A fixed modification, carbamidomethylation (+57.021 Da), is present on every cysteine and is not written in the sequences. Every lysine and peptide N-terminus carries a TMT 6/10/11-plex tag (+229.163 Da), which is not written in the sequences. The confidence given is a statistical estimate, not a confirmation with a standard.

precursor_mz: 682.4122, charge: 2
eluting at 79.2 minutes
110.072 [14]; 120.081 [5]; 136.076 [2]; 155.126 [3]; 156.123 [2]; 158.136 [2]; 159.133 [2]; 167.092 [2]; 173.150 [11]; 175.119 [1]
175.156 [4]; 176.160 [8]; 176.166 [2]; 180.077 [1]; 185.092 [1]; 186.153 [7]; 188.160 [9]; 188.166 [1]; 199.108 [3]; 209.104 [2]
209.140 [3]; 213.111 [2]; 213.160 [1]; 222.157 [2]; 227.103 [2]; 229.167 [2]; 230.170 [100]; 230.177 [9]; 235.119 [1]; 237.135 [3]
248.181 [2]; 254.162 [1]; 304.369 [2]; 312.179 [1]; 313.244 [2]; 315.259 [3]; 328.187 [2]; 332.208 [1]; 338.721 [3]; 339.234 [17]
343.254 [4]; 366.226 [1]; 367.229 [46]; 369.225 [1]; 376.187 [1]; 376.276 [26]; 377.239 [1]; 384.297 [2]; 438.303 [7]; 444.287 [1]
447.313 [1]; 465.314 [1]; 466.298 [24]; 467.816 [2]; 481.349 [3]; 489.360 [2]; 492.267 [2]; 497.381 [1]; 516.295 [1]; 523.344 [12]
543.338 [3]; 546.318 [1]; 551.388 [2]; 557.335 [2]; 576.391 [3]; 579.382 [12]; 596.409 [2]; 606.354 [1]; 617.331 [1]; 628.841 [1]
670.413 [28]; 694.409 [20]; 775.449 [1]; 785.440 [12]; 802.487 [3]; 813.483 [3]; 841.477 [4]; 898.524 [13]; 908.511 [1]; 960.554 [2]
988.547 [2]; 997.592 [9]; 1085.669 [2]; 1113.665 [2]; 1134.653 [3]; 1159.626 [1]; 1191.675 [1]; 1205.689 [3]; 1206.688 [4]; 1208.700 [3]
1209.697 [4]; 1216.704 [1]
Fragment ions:
  376.276 y1 +K
  523.344 y2 +F
  670.413 y3 +F
  785.440 y4 +D
  898.524 y5 +I
  997.592 y6 +V
  367.229 b1 +H
  466.298 b2 +V
  579.382 b3 +I
  694.409 b4 +D
  841.477 b5 +F
  988.547 b6 +F
  339.234 a1
  438.303 a2
  551.388 a3
  813.483 a5
  960.554 a6
  213.160 internal VI
  328.187 internal VID
  376.187 internal IDF
  110.072 immonium H
  120.081 immonium F
  230.170 cleaved tag
Peptide call: HVIDFFK - 99%
PTMs: only the fixed ones; Formula: C61[13C]8H104N12[15N]2O14; Calculated monoisotopic mass: 1362.8066 Da; Error: +2.4 ppm; Intensity explained: 68%; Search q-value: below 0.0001; Protein match: RNA-binding protein 12 (RBM12, Q9NTZ6)
Probably mixed in: LPRPPPPEMPESLK [z=3] - y2 489.360, y3 576.391, b3 596.409, y5 802.487, b8 1113.665, y8 1159.626

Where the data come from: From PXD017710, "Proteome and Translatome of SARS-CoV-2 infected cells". Sample source (organism): Homo sapiens. Human cells were infected with SARS-CoV-2 and their proteome and translatome were profiled at 2, 6, 10 and 24 hours after infection. Samples were multiplexed with TMT labelling, with a bridge channel of control sample, and the pooled multiplex was fractionated by high-pH reversed-phase chromatography. Recorded for this sample: run type: fraction series; material: cells; fraction: 7. Peptides were produced with trypsin as the protease. MS/MS on Q Exactive HF, fragmentation by HCD.